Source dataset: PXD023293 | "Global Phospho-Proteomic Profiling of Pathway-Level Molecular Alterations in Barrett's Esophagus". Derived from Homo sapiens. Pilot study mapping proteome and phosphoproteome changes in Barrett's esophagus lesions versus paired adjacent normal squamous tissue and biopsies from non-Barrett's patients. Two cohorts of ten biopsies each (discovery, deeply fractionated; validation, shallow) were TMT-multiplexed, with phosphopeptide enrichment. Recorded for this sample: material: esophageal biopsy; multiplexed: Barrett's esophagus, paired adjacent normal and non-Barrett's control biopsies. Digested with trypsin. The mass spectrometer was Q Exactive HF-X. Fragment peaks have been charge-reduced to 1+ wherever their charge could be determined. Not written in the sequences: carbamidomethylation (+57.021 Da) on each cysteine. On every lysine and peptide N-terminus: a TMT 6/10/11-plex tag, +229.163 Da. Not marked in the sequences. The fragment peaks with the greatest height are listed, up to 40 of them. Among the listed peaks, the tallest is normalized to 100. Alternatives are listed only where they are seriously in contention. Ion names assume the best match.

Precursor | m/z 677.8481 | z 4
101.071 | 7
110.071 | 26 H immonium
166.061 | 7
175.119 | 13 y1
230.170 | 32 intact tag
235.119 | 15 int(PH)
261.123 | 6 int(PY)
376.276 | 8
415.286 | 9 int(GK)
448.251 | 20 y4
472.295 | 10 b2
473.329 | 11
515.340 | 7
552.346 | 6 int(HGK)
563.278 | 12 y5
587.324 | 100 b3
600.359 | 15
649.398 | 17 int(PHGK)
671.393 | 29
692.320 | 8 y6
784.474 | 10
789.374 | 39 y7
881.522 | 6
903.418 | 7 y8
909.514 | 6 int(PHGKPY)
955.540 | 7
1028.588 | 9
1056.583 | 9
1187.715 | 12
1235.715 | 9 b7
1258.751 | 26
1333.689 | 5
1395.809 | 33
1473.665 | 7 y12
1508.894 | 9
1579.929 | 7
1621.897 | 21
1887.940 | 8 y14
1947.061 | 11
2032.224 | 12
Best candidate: LEDPHGKPYFYNPEDSSVR 99%
Formula: C117[13C]8H184N28[15N]2O37
Monoisotopic mass: 2707.3648 Da
Mass error: -0.5 ppm
Matched intensity: 57%
Source protein: Rho GTPase-activating protein 27 (ARHGAP27, Q6ZUM4)
Location: 420-438
Species: Homo sapiens
Neutral mass: 2707.363 Da